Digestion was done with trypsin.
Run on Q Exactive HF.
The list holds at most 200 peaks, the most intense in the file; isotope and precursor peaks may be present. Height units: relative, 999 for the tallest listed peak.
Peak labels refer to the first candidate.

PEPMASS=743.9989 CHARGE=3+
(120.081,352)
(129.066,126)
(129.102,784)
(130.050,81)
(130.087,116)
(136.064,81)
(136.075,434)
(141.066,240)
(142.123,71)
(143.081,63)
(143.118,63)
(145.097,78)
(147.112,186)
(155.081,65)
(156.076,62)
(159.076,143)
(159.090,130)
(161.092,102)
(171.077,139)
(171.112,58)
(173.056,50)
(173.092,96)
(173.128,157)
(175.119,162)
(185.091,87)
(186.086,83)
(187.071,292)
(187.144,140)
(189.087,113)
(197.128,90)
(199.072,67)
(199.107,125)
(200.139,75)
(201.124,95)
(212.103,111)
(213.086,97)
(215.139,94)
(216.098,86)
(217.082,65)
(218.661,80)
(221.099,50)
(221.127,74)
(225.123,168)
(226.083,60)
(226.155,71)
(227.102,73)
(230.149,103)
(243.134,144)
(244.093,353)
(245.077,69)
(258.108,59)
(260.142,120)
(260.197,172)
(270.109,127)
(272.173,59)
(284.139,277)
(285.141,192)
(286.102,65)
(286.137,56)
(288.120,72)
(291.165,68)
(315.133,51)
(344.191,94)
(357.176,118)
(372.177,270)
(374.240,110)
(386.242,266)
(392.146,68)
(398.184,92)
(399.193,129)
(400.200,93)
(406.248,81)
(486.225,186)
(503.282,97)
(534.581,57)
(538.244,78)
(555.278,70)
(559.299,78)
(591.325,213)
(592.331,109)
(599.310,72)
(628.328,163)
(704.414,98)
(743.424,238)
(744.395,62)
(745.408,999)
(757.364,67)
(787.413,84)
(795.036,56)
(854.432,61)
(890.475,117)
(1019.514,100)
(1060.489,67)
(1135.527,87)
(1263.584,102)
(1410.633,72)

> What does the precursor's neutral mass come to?
Subtract 1.00728 from the m/z and multiply the result by 3: 2228.975 Da.

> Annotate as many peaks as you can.
147.112: y1 | 406.248: y3 | 591.325: y5 | 704.414: y6 | 890.475: y8 | 1019.514: y9 | 1263.584: y11 | 1410.633: y12 | 187.071: b2 | 288.120: b3 | 129.102: y1-18 | 130.087: y1-17 | 344.191: y6-17(2+) | 270.109: b3-18 | 159.076: a2 | 120.081: F immonium | 592.331: y5+i

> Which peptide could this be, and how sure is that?
1. ADTSDQTTFEDEGEIGQMKK (99%)